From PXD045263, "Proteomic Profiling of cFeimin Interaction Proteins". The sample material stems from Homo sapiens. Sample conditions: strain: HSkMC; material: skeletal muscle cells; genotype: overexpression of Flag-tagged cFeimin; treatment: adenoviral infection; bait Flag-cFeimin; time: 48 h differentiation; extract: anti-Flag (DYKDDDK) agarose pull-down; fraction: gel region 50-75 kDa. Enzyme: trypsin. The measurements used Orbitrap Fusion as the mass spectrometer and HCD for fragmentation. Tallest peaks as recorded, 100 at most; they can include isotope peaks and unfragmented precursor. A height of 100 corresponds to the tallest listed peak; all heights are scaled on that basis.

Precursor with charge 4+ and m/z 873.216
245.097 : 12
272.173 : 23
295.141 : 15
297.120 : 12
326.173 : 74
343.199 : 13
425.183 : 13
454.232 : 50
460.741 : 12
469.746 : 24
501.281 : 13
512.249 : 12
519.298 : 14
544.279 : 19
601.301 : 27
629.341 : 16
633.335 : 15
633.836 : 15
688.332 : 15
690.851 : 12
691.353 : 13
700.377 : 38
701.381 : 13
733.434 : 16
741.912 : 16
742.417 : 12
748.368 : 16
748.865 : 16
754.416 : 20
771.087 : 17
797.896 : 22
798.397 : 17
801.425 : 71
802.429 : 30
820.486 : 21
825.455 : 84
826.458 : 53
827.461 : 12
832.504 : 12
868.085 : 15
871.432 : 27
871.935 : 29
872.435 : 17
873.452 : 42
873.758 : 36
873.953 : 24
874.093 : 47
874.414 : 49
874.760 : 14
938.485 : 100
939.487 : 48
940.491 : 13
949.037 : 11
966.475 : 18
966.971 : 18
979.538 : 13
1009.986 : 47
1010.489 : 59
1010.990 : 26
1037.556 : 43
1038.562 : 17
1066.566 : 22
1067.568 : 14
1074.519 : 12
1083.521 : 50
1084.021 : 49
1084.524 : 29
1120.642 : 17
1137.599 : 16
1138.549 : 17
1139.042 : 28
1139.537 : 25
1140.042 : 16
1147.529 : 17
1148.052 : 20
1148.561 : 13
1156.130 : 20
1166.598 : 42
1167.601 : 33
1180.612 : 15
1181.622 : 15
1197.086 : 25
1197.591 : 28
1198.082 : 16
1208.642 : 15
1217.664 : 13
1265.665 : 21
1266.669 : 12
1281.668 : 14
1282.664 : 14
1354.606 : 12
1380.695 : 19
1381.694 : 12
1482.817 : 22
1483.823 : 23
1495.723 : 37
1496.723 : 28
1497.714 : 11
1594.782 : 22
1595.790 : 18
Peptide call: AQVQALGLAEAQPM(+15.99)AVVQSVPGAHPVPVYAFSIK
Est. probability: 85%
Also possible: none
Mods: oxidation on M14; Chemical formula: C159H253N41O45S; Bonds covered: 2 of 33; Source protein: Protein PML (PML, P29590); Species: Homo sapiens; Observed mass: 3488.835 Da
Peak annotations: 741.912 -> y14 2+; 742.417 -> y14 2+ isotope; 1120.642 -> y10; 1482.817 -> y14; 1483.823 -> y14 isotope